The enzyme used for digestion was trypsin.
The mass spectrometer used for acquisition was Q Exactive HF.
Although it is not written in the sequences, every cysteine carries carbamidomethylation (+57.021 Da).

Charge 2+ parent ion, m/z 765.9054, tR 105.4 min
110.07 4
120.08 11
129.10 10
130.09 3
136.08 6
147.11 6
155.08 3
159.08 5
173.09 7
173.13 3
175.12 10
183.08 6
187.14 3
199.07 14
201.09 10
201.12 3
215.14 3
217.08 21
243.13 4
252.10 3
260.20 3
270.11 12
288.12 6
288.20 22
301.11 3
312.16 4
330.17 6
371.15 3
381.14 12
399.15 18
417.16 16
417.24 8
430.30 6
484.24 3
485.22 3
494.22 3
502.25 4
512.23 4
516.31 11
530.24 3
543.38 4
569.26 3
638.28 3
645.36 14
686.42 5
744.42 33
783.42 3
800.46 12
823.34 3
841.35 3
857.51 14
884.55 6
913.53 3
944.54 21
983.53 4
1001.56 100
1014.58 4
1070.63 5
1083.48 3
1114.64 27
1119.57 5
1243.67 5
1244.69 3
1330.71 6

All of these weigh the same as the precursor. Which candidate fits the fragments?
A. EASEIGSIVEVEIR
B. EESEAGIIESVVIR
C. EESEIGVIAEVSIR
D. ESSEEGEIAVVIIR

Option A, EASEIGSIVEVEIR. Totals of matched b and y ions: 14 for A, 2 for B, 2 for C and 3 for D.

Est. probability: 99%
Interpreted peaks: int AS 159.08, a_2 173.09, int SI-CO 173.13, y_1 175.12, b_2-H2O 183.08, int SE-H2O 199.07, b_2 201.09, int SI 201.12, int EI-CO 215.14, int SE 217.08, int EI 243.13, b_3-H2O 270.11, b_3 288.12, y_2 288.20, int SEI-H2O 312.16, int SEI 330.17, b_4-H2O 399.15, b_4 417.16, a_5 502.25, b_5-H2O 512.23, y_4 516.31, b_5 530.24, b_6-H2O 569.26, y_5 645.36, y_6 744.42, y_7 857.51, y_8 944.54, y_9 1001.56, y_10 1114.64, y_12 1330.71